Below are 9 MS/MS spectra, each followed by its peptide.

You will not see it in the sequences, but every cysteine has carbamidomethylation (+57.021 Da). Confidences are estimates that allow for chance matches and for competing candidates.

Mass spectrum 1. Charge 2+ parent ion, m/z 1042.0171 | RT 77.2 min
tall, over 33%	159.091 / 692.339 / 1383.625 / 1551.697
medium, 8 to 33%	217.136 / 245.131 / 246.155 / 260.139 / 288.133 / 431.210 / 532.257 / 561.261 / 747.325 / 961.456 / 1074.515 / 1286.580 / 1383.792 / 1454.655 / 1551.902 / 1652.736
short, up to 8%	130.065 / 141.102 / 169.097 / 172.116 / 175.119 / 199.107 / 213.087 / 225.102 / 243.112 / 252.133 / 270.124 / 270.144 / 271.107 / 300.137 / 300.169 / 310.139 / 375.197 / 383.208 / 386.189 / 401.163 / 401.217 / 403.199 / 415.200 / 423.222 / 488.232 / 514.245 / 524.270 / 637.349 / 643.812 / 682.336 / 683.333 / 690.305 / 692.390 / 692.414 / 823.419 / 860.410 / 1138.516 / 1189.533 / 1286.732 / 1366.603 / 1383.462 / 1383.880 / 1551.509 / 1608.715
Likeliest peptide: MLWTPAPPDLTLGEGEEAR
Confidence: secure, 99%
Modifications: none | Calculated monoisotopic mass: 2082.0092 Da | Precursor error: +5.0 ppm | Share of listed intensity explained: 57% | Organism: Homo sapiens
Interpreted peaks: 141.10 (int. PA-CO); 159.09 (imm. W); 169.10 (int. PA); 175.12 (y1); 199.11 (int. TP); 213.09 (int. PD); 217.14 (a2); 245.13 (b2); 246.16 (y2); 252.13 (int. TPA-H2O); 260.14 (int. WT-CO); 270.12 (int. WT-H2O); 270.14 (int. TPA); 288.13 (int. WT); 300.17 (int. LW); 310.14 (int. PPD); 375.20 (y3); 383.21 (int. LWT-H2O); 401.22 (int. LWT); 423.22 (int. PPDL); 431.21 (b3); 514.25 (b4-H2O); 524.27 (int. PPDLT); 532.26 (b4); 561.26 (y5); 643.81 (y12++); 682.34 (b6-H2O); 683.33 (y13-H2O++); 690.31 (y6); 692.34 (y13++); 747.33 (y7); 860.41 (y8); 961.46 (y9)

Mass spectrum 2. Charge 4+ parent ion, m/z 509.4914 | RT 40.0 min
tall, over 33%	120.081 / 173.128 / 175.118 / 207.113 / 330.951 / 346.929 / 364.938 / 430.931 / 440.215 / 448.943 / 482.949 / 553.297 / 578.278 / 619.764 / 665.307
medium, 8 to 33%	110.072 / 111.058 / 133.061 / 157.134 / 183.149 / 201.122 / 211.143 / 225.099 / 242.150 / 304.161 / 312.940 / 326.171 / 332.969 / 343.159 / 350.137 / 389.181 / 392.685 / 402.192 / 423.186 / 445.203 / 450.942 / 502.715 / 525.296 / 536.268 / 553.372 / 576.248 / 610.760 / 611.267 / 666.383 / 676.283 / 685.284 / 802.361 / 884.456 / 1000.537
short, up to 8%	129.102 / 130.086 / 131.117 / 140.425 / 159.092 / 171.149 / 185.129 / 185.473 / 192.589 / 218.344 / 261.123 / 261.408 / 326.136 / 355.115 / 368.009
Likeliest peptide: IPIDNIMSFDSHSHHER
Confidence: secure, 99%
Modifications: none | Calculated monoisotopic mass: 2033.9378 Da | Precursor error: -0.6 ppm | Share of listed intensity explained: 47% | Organism: Homo sapiens
Interpreted peaks: 110.07 (imm. H); 120.08 (imm. F); 175.12 (y1); 183.15 (a2); 211.14 (b2); 225.10 (int. SH); 304.16 (y2); 326.17 (int. PID); 343.16 (int. IDN); 392.69 (y6-H2O++); 440.22 (int. PIDN); 445.20 (y7++); 502.72 (y8++); 536.27 (b5-NH3); 553.30 (b5); 576.25 (y9++); 578.28 (y4); 610.76 (y10-H2O++); 619.76 (y10++); 665.31 (y5); 666.38 (b6); 676.28 (y11-H2O++); 685.28 (y11++); 802.36 (y6); 884.46 (b8)

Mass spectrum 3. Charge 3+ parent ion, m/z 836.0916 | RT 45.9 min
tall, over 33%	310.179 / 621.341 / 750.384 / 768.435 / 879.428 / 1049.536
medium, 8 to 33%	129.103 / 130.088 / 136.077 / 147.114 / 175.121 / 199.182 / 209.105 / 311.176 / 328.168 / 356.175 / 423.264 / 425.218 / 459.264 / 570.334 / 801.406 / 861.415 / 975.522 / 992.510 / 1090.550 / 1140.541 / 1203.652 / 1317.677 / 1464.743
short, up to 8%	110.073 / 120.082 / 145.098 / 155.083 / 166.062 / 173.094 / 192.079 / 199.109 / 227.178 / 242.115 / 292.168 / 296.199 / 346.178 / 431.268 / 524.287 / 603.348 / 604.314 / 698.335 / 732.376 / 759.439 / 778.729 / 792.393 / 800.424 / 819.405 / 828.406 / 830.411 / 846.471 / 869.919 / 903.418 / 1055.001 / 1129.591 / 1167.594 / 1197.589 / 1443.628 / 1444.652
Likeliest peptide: PVINKGCLRATSCGLEEPVSYR
Confidence: probable, 90%
Modifications: only the fixed ones | Calculated monoisotopic mass: 2505.2468 Da | Precursor error: +2.5 ppm | Share of listed intensity explained: 39% | Organism: Homo sapiens
Interpreted peaks: 136.08 (imm. Y); 175.12 (y1); 311.18 (y5++); 425.22 (y3); 524.29 (y4); 604.31 (y5-NH3); 621.34 (y5); 732.38 (y6-H2O); 750.38 (y6); 861.42 (y7-H2O); 879.43 (y7); 992.51 (y8); 1049.54 (y9)

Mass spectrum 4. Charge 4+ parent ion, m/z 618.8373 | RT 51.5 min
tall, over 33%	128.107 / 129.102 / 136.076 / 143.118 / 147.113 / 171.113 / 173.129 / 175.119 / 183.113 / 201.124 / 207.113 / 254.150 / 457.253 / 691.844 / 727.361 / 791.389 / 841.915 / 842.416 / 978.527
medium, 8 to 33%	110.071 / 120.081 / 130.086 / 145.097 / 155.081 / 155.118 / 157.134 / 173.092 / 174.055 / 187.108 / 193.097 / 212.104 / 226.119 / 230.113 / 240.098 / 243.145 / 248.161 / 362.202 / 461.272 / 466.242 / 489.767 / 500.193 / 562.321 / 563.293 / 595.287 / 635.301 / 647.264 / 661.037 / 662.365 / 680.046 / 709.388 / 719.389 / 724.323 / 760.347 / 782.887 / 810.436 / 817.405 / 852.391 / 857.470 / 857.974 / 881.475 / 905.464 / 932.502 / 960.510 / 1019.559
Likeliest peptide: VTAYGPGLTHGVVNKPATFTVNTK
Confidence: secure, 99%
Modifications: none | Calculated monoisotopic mass: 2471.3173 Da | Precursor error: +1.1 ppm | Share of listed intensity explained: 55% | Organism: Homo sapiens
Interpreted peaks: 110.07 (imm. H); 120.08 (imm. F); 129.10 (y1-H2O); 130.09 (y1-NH3); 136.08 (imm. Y); 143.12 (int. GL-CO); 147.11 (y1); 155.08 (int. GP); 171.11 (int. GL); 173.09 (y3-NH3++); 173.13 (a2); 183.11 (b2-H2O); 201.12 (b2); 212.10 (int. GPG); 243.15 (int. NK); 248.16 (y2); 254.15 (b3-H2O); 362.20 (y3); 461.27 (y4); 489.77 (y9++); 562.32 (y5); 563.29 (int. PGLTHG); 661.04 (y19+++); 680.05 (y20+++); 709.39 (y6); 810.44 (y7); 857.47 (y16++); 857.97 (y16++ isotope); 881.48 (y8); 960.51 (y9-H2O); 978.53 (y9); 1019.56 (y20++)

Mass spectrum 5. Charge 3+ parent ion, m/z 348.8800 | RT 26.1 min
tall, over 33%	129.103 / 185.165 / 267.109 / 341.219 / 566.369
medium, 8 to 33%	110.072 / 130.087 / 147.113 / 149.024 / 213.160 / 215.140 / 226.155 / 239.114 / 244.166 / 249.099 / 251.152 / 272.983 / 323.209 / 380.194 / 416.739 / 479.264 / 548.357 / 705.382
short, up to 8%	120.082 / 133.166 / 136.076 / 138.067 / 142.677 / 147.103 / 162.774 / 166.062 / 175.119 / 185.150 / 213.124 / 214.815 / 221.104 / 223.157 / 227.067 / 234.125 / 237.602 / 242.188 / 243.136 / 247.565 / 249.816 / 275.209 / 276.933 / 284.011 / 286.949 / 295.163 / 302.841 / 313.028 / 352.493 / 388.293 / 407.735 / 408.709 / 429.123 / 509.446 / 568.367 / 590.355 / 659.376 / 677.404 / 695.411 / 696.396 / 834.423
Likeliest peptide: VIHEPKPPK
Confidence: secure, 99%
Modifications: none | Calculated monoisotopic mass: 1043.6128 Da | Precursor error: +5.2 ppm | Share of listed intensity explained: 75% | Organism: Homo sapiens
Interpreted peaks: 110.07 (imm. H); 129.10 (y1-H2O); 130.09 (y1-NH3); 147.11 (y1); 185.17 (a2); 213.16 (b2); 223.16 (int. IH-CO); 226.16 (y2-H2O); 239.11 (int. HE-CO); 244.17 (y2); 249.10 (int. HE-H2O); 251.15 (int. IH); 267.11 (int. HE); 323.21 (y3-H2O); 341.22 (y3); 380.19 (int. IHE); 407.74 (y7-H2O++); 416.74 (y7++); 479.26 (b4); 566.37 (y5); 677.40 (y6-H2O); 695.41 (y6)

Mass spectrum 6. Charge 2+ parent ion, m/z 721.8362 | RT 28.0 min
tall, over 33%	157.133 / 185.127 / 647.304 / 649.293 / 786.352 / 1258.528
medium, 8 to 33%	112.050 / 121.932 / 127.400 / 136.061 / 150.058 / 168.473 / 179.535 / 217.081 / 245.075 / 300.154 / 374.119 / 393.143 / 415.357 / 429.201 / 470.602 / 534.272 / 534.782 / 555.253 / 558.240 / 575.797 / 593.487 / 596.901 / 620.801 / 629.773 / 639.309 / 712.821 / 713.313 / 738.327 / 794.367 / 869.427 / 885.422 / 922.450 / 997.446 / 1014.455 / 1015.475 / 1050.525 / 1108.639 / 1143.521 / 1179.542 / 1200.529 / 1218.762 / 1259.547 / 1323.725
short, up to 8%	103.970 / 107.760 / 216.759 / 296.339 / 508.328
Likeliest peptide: ALDEEVHKQQDM
Confidence: probable, 90%
Modifications: none | Calculated monoisotopic mass: 1441.6507 Da | Precursor error: +4.9 ppm | Share of listed intensity explained: 67% | Organism: Homo sapiens
Interpreted peaks: 150.06 (y1); 157.13 (a2); 185.13 (b2); 217.08 (int. DE-CO); 245.08 (int. DE); 300.15 (b3); 374.12 (int. DEE); 393.14 (y3); 429.20 (b4); 558.24 (b5); 629.77 (y10++); 639.31 (b6-H2O); 647.30 (b11++); 649.29 (y5); 712.82 (precursor-H2O++); 713.31 (precursor-NH3++); 786.35 (y6); 794.37 (b7); 885.42 (y7); 922.45 (b8); 997.45 (y8-NH3); 1014.46 (y8); 1050.53 (b9); 1143.52 (y9); 1258.53 (y10)

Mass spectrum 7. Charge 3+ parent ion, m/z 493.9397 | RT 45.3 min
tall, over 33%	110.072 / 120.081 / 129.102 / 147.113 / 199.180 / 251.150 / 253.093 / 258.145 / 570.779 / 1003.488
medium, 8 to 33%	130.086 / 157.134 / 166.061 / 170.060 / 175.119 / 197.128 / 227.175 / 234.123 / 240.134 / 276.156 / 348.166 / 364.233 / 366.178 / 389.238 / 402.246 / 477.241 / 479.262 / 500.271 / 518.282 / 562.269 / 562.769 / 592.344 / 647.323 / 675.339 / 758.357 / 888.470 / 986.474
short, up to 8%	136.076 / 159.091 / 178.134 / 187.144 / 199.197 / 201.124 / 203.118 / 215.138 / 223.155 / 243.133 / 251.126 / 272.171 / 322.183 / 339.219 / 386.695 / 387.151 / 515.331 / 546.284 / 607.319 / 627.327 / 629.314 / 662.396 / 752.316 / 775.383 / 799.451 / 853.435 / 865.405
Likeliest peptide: ILIHDLQEEIEK
Confidence: secure, 99%
Modifications: none | Calculated monoisotopic mass: 1478.7981 Da | Precursor error: -0.5 ppm | Share of listed intensity explained: 71% | Organism: Homo sapiens
Interpreted peaks: 110.07 (imm. H); 129.10 (y1-H2O); 130.09 (y1-NH3); 147.11 (y1); 199.18 (a2); 215.14 (int. EI-CO); 223.16 (int. IH-CO); 227.18 (b2); 243.13 (int. EI); 251.15 (int. IH); 253.09 (int. HD); 258.15 (y2-H2O); 276.16 (y2); 364.23 (int. LIH); 366.18 (int. IHD); 387.15 (int. QEE); 389.24 (y3); 479.26 (int. LIHD); 500.27 (y4-H2O); 518.28 (y4); 546.28 (b9++); 562.27 (y9-NH3++); 562.77 (y9-NH3++ isotope); 570.78 (y9++); 592.34 (b5); 627.33 (y10++); 629.31 (y5-H2O); 647.32 (y5); 758.36 (y6-NH3); 775.38 (y6); 888.47 (y7); 986.47 (y8-NH3); 1003.49 (y8)

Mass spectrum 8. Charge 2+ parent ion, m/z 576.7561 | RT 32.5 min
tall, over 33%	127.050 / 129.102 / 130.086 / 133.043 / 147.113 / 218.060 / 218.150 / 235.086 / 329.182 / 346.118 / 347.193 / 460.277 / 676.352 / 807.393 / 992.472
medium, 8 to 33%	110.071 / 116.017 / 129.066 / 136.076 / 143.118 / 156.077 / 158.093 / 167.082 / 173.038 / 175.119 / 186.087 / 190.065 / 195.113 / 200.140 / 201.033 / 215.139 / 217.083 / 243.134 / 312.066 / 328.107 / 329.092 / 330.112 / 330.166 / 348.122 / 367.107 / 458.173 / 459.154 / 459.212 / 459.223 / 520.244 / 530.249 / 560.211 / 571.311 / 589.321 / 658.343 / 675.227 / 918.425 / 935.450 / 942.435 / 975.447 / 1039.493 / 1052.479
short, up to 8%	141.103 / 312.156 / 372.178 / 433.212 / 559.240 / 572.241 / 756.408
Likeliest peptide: CGQMSEIEAK
Confidence: secure, 99%
Modifications: only the fixed ones | Calculated monoisotopic mass: 1151.4951 Da | Precursor error: +2.2 ppm | Share of listed intensity explained: 73% | Organism: Homo sapiens
Interpreted peaks: 129.10 (y1-H2O); 130.09 (y1-NH3); 133.04 (a1); 147.11 (y1); 158.09 (int. GQ-CO); 186.09 (int. GQ); 190.07 (a2); 200.14 (y2-H2O); 215.14 (int. EI-CO); 217.08 (int. SE); 218.06 (b2); 218.15 (y2); 243.13 (int. EI); 328.11 (b3-H2O); 329.09 (b3-NH3); 329.18 (y3-H2O); 330.11 (int. MSE-H2O); 330.17 (y3-NH3); 346.12 (b3); 347.19 (y3); 348.12 (int. MSE); 372.18 (int. EIE); 459.21 (int. SEIE); 459.22 (y8-H2O++); 460.28 (y4); 571.31 (y5-H2O); 589.32 (y5); 658.34 (y6-H2O); 675.23 (b6-H2O); 676.35 (y6); 807.39 (y7); 918.43 (y8-NH3); 935.45 (y8); 975.45 (y9-NH3); 992.47 (y9)

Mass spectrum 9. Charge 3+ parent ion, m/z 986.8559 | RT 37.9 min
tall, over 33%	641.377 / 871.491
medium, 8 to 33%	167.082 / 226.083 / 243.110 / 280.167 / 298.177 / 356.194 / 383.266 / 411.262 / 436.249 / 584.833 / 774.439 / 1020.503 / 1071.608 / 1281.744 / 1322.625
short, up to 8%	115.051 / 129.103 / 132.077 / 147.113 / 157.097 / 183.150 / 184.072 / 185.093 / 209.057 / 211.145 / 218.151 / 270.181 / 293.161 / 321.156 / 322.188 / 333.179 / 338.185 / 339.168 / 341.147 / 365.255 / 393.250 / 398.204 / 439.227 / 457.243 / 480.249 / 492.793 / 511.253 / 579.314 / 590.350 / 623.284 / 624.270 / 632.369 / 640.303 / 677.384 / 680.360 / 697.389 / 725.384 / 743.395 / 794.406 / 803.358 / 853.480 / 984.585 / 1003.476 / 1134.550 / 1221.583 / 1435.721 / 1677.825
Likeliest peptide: EEDFRVTCKDIQRIPSLPPSTQTLK
Confidence: probable, 90%
Modifications: only the fixed ones | Calculated monoisotopic mass: 2957.5281 Da | Precursor error: +6.0 ppm | Share of listed intensity explained: 61% | Organism: Homo sapiens
Interpreted peaks: 129.10 (y1-H2O); 147.11 (y1); 157.10 (int. PS-CO); 167.08 (int. PS-H2O); 183.15 (int. IP-CO); 185.09 (int. PS); 211.15 (int. IP); 280.17 (int. IPS-H2O); 298.18 (int. IPS); 411.26 (int. IPSL); 436.25 (y8++); 492.79 (y9++); 511.25 (int. PPSTQ); 579.31 (int. PSLPPS); 584.83 (y11++); 590.35 (y5); 632.37 (y12-H2O++); 641.38 (y12++); 677.38 (y6); 774.44 (y7); 853.48 (y8-H2O); 871.49 (y8); 1071.61 (y10); 1281.74 (y12)

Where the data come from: Species sampled: Homo sapiens. The data were collected using HCD fragmentation.